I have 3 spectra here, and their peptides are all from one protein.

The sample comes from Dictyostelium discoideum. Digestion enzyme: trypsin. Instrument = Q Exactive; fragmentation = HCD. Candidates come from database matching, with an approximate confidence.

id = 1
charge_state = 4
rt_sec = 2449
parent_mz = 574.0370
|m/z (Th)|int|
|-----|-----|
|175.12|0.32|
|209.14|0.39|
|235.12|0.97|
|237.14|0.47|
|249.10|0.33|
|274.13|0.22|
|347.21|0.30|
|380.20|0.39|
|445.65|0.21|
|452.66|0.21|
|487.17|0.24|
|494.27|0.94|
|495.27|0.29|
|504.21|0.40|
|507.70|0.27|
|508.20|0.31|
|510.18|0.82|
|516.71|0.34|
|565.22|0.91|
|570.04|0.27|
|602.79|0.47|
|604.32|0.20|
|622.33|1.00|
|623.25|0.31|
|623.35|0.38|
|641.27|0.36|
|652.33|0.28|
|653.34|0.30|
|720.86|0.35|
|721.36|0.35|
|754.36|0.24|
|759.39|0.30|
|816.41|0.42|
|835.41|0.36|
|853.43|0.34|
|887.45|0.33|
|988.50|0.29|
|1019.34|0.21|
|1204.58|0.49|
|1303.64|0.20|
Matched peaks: y1 = 175.12, y3 = 347.21, y4 = 494.27, y5 = 622.33, y6 = 759.39, y6²⁺ = 380.20, y7 = 816.41, y8 = 887.45, y9 = 988.50, y11 = 1204.58, y11²⁺ = 602.79, y12 = 1303.64, y12²⁺ = 652.33, y13²⁺ = 720.86, b2 = 235.12, b6 = 641.27, b7 = 754.36, b8 = 853.43, y5-H2O = 604.32, b3-H2O = 274.13, b8-H2O = 835.41, internal-VH-CO = 209.14, internal-VH = 237.14, y13²⁺ isotope = 721.36
Rank 1: HPGSFDIVHVTDTAGHQFATR (near certain)

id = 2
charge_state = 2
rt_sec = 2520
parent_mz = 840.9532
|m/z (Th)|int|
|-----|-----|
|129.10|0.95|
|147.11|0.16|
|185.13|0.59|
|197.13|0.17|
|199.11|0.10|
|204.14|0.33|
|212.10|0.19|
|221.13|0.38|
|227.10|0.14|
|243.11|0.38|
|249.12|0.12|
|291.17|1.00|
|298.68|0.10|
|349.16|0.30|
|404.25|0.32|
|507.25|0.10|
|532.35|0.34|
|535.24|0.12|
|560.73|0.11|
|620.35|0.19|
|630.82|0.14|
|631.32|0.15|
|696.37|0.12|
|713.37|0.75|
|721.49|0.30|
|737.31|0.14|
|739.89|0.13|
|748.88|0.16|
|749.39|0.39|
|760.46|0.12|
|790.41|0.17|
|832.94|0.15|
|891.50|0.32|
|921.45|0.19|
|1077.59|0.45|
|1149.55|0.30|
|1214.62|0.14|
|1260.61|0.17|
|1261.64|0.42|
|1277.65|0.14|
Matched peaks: y1 = 147.11, y2 = 204.14, y3 = 291.17, y4 = 404.25, y5 = 532.35, y7 = 760.46, y8 = 891.50, y9 = 1077.59, y12²⁺ = 713.37, y13²⁺ = 748.88, b2 = 185.13, b7 = 790.41, b8 = 921.45, b10 = 1149.55, b11 = 1277.65, y1-H2O = 129.10, y13-H2O²⁺ = 739.89, b11-NH3 = 1260.61, b11-NH3²⁺ = 630.82, internal-PN = 212.10, internal-PNH = 349.16, internal-PNHW = 535.24, b11-NH3²⁺ isotope = 631.32
Rank 1: LAAPNHWMLDKLSGK (near certain)

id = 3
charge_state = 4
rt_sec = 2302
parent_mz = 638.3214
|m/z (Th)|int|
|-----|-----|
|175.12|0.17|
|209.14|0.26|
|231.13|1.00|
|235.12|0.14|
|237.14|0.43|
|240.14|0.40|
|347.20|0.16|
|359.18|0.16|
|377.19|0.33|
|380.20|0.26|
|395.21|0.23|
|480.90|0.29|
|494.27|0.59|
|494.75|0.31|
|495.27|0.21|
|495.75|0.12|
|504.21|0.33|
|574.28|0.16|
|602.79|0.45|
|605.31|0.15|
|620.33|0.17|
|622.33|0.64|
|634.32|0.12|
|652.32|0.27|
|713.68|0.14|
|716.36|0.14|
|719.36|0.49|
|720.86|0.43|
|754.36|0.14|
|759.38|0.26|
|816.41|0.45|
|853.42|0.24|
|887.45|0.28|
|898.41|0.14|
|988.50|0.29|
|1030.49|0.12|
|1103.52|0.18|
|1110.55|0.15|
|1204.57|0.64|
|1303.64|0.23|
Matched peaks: y1 = 175.12, y3 = 347.20, y4 = 494.27, y5 = 622.33, y6²⁺ = 380.20, y7 = 816.41, y8 = 887.45, y9 = 988.50, y9²⁺ = 494.75, y10 = 1103.52, y11 = 1204.57, y11²⁺ = 602.79, y12 = 1303.64, y12²⁺ = 652.32, y13²⁺ = 720.86, y13³⁺ = 480.90, y20³⁺ = 719.36, b3 = 395.21, b8 = 898.41, y5-NH3 = 605.31, b2-H2O = 240.14, b3-H2O = 377.19, internal-VH-CO = 209.14, internal-HP = 235.12, internal-VH = 237.14, internal-PGSFD = 504.21
Rank 1: EKHPGSFDIVHVTDTAGHQFATR (near certain)

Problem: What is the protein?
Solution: Small ribosomal subunit protein eS4 (rps4, P51405).

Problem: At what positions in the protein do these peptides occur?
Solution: LAAPNHWMLDKLSGK (12-26), EKHPGSFDIVHVTDTAGHQFATR (199-221), HPGSFDIVHVTDTAGHQFATR (201-221).

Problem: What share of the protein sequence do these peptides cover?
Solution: The peptides cover 38 of the 267 residues, i.e. 14%.